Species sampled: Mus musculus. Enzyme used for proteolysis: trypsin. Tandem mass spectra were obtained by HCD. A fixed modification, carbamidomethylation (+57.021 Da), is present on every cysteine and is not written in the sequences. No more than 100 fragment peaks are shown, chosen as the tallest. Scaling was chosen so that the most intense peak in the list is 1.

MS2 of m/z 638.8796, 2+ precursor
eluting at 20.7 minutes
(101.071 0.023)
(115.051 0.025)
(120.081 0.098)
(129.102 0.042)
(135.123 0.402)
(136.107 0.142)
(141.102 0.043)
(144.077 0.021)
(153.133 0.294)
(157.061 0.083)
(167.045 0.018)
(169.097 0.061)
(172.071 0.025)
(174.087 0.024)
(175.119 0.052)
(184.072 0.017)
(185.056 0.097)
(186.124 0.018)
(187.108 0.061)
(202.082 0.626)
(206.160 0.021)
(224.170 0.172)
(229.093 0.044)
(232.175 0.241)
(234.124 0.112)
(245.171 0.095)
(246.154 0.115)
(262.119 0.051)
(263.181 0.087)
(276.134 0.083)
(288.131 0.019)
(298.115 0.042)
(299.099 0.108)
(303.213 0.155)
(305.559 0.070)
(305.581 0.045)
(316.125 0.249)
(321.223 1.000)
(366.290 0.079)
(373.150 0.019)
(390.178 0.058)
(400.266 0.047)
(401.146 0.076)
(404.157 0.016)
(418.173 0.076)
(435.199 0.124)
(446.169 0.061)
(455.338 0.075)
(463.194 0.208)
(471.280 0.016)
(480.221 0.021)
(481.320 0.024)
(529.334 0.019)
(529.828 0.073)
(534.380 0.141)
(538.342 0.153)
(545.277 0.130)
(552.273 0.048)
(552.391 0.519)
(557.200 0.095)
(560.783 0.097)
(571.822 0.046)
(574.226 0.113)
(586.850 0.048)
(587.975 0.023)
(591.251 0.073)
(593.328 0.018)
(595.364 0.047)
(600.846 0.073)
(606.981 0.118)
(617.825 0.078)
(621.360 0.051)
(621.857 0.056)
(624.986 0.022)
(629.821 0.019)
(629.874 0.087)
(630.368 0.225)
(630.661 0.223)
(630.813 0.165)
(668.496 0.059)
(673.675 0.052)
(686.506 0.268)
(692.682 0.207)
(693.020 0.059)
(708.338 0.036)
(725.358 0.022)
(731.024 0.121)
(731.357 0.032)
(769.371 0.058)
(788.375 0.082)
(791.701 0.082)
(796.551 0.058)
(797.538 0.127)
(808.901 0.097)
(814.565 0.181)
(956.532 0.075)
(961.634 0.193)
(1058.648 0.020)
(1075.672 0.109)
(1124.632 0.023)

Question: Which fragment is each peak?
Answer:
immonium Q 101.071
immonium F 120.081
y1-H2O+ 135.123
y1-NH3+ 136.107
internal PA-CO 141.102
y1+ 153.133
internal PA 169.097
a2+ 174.087
b2-H2O+ 184.072
b2-NH3+ 185.056
b2+ 202.082
y2-H2O+ 206.160
y2+ 224.170
internal NN 229.093
internal K[Label:13C(6)]P 232.175
internal NF-CO 234.124
internal NF 262.119
internal QK[Label:13C(6)] 263.181
internal FQ 276.134
a3+ 288.131
b3-H2O+ 298.115
b3-NH3+ 299.099
y3-H2O+ 303.213
b3+ 316.125
y3+ 321.223
internal K[Label:13C(6)]PK[Label:13C(6)] 366.290
internal NFQ 390.178
internal PK[Label:13C(6)]PA 400.266
a4+ 435.199
b4-NH3+ 446.169
y4+ 455.338
b4+ 463.194
y8++ 481.320
y9-NH3++ 529.828
y9++ 538.342
y5+ 552.391
b5-NH3+ 574.226
y10-NH3++ 586.850
b5+ 591.251
y10++ 595.364
prec-H2O++ 629.874
prec-NH3++ 630.368
y6+ 686.506
b6-NH3+ 708.338
y7-NH3+ 797.538
y7+ 814.565
b8+ 956.532
y8+ 961.634
y9-NH3+ 1058.648
y9+ 1075.672
b10+ 1124.632

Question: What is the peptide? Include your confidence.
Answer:
#1 SNNFQK[Label:13C(6)]PK[Label:13C(6)]PAK[Label:13C(6)] - very high, 99%